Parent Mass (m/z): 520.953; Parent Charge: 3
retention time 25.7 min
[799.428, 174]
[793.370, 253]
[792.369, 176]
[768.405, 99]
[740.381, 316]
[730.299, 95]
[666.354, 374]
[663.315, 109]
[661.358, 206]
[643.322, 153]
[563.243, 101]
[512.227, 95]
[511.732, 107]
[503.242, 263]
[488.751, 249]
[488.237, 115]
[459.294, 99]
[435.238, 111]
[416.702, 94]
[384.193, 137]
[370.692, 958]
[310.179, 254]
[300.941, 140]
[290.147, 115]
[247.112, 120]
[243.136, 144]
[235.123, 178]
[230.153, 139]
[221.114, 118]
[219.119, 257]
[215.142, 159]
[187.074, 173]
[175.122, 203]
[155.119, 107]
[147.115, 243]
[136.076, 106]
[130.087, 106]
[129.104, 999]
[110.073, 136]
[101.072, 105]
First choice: TKADQDKLSN[Deamidated]AIQK, probability 75%
Precursor neutral mass: 1559.837 Da
Peak labels:
[799.428, 174] unknown
[793.370, 253] unknown
[792.369, 176] unknown
[768.405, 99] unknown
[740.381, 316] unknown
[730.299, 95] unknown
[666.354, 374] y12++
[663.315, 109] unknown
[661.358, 206] y6
[643.322, 153] unknown
[563.243, 101] unknown
[512.227, 95] unknown
[511.732, 107] unknown
[503.242, 263] unknown
[488.751, 249] unknown
[488.237, 115] unknown
[459.294, 99] y4
[435.238, 111] unknown
[416.702, 94] unknown
[384.193, 137] unknown
[370.692, 958] unknown
[310.179, 254] unknown
[300.941, 140] unknown
[290.147, 115] unknown
[247.112, 120] unknown
[243.136, 144] unknown
[235.123, 178] unknown
[230.153, 139] b2
[221.114, 118] unknown
[219.119, 257] unknown
[215.142, 159] unknown
[187.074, 173] unknown
[175.122, 203] unknown
[155.119, 107] unknown
[147.115, 243] y1
[136.076, 106] unknown
[130.087, 106] y1-NH3
[129.104, 999] y1-H2O
[110.073, 136] unknown
[101.072, 105] Imm-Q

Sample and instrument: Sample conditions: material: bacterial cells; medium: meat simulation medium; time: exponential growth phase. Proteins were subjected to digestion with trypsin. MS instrument: Q Exactive HF-X | fragmentation: HCD.